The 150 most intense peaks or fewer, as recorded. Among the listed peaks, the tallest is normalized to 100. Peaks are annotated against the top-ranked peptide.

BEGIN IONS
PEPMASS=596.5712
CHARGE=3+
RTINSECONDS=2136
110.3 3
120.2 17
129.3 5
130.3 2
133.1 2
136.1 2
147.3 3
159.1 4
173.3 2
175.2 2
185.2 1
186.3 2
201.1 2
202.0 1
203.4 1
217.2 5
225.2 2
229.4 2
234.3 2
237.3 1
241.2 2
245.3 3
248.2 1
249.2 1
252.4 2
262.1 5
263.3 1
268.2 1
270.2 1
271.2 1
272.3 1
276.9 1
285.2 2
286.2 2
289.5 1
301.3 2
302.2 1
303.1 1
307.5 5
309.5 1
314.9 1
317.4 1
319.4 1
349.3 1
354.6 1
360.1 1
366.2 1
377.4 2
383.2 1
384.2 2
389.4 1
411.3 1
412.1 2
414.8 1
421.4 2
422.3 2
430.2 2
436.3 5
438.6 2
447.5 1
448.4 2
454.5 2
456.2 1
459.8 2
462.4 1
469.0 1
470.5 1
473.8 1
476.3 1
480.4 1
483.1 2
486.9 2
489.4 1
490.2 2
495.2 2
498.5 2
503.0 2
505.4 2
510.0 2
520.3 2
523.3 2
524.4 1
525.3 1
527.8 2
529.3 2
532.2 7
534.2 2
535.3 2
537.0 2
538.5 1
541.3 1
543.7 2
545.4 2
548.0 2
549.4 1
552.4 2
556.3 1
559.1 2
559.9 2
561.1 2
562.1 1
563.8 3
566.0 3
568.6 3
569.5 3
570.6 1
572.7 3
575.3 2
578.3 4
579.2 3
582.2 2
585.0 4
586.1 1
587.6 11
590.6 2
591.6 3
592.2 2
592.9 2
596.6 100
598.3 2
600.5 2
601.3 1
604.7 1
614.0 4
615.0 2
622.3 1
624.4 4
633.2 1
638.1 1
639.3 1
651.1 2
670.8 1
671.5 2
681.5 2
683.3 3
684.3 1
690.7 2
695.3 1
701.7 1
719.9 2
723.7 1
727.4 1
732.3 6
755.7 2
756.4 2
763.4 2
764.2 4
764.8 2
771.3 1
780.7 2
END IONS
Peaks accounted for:
- 110.3: H immonium
- 120.2: F immonium
- 147.3: y1
- 159.1: W immonium
- 307.5: y2
- 436.3: y3
- 448.4: b3
- 523.3: y4
- 614.0: y10++
- 624.4: y5
- 732.3: b12-H2O++
- 771.3: y6
First choice: FNWNHC(+57.02)GTM(+15.99)TSEC(+57.02)K
Assignment confidence: very strong, 99%
Monoisotopic mass: 1786.6862 Da
Precursor error: +3.1 ppm
Backbone bonds with an ion: 8 of 13
Observed mass: 1786.692 Da

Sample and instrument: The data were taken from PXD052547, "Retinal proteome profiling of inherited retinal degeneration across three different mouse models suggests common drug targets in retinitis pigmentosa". Sample origin: Mus musculus. Conditions of this sample: material: retina; genotype: RhoP23H/WT heterozygous; health: retinitis pigmentosa model (autosomal dominant). Digestion of the proteins employed trypsin. Mass spectrometer Orbitrap Fusion Lumos, fragmentation HCD. Fragments were measured at unit resolution, so match them within 0.5 m/z.